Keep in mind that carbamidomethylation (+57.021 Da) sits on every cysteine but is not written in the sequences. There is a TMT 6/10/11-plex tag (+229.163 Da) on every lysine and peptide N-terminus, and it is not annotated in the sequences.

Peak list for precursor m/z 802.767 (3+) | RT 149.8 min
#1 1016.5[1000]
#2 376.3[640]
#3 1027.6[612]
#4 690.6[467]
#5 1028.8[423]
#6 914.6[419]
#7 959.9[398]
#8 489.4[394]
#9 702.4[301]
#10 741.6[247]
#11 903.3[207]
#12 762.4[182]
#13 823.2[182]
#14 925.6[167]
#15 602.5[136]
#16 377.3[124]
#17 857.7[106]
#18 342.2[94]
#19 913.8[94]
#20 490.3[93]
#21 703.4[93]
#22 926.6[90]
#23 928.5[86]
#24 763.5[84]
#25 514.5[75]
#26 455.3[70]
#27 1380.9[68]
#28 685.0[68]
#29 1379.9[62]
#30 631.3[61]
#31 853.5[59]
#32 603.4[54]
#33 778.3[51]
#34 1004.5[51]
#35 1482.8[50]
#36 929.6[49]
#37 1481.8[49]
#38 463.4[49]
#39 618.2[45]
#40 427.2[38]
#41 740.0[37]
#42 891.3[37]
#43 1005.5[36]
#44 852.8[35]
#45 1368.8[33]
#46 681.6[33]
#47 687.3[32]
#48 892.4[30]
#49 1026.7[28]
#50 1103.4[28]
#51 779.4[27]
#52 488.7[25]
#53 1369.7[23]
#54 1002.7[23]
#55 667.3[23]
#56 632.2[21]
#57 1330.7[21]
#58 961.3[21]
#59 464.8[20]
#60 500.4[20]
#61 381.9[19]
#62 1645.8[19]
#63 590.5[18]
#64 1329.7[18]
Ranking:
#1 VNGMAPEVPEDIYCLIK | near certain
Modifications: only the fixed ones | Calculated monoisotopic mass: 2405.2740 Da | Intensity explained: 63% | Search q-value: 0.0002 | Protein match: 40S ribosomal protein S13 (PAPYR_401, A0ABQ8V238) | Species: Paratrimastix pyriformis | Precursor neutral mass: 2405.279 Da | Order taken from the database: V1-G3, P6-E7, P9-D11
What each peak is:
#1 1016.5[1000] [?]
#2 376.3[640] [y1]
#3 1027.6[612] [b8]
#4 690.6[467] [y9²⁺]
#5 1028.8[423] [?]
#6 914.6[419] [?]
#7 959.9[398] [b15²⁺]
#8 489.4[394] [y2]
#9 702.4[301] [b5]
#10 741.6[247] [b12²⁺]
#11 903.3[207] [b14²⁺]
#12 762.4[182] [y4]
#13 823.2[182] [b13²⁺]
#14 925.6[167] [y5]
#15 602.5[136] [y3]
#16 377.3[124] [y1+i]
#17 857.7[106] [?]
#18 342.2[94] [?]
#19 913.8[94] [?]
#20 490.3[93] [y2+i]
#21 703.4[93] [b5+i]
#22 926.6[90] [y5+i]
#23 928.5[86] [b7]
#24 763.5[84] [y4+i]
#25 514.5[75] [b8²⁺]
#26 455.3[70] [?]
#27 1380.9[68] [?]
#28 685.0[68] [b11²⁺]
#29 1379.9[62] [y9]
#30 631.3[61] [b4]
#31 853.5[59] [?]
#32 603.4[54] [y3+i]
#33 778.3[51] [?]
#34 1004.5[51] [?]
#35 1482.8[50] [b12+i]
#36 929.6[49] [b7+i]
#37 1481.8[49] [b12]
#38 463.4[49] [y5²⁺]
#39 618.2[45] [?]
#40 427.2[38] [?]
#41 740.0[37] [y10²⁺]
#42 891.3[37] [?]
#43 1005.5[36] [?]
#44 852.8[35] [?]
#45 1368.8[33] [b11]
#46 681.6[33] [?]
#47 687.3[32] [?]
#48 892.4[30] [?]
#49 1026.7[28] [?]
#50 1103.4[28] [?]
#51 779.4[27] [?]
#52 488.7[25] [?]
#53 1369.7[23] [b11+i]
#54 1002.7[23] [?]
#55 667.3[23] [?]
#56 632.2[21] [b4+i]
#57 1330.7[21] [?]
#58 961.3[21] [?]
#59 464.8[20] [?]
#60 500.4[20] [b3]
#61 381.9[19] [?]
#62 1645.8[19] [?]
#63 590.5[18] [?]
#64 1329.7[18] [?]

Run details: Sample source (organism): Paratrimastix pyriformis. Recorded for this sample: material: cells; tmt channels: differential centrifugation subcellular fractions (LOPIT). Proteolysis was carried out with trypsin. Data were collected with CID fragmentation on Orbitrap Fusion. Expect fragment mass errors of up to 0.5 m/z.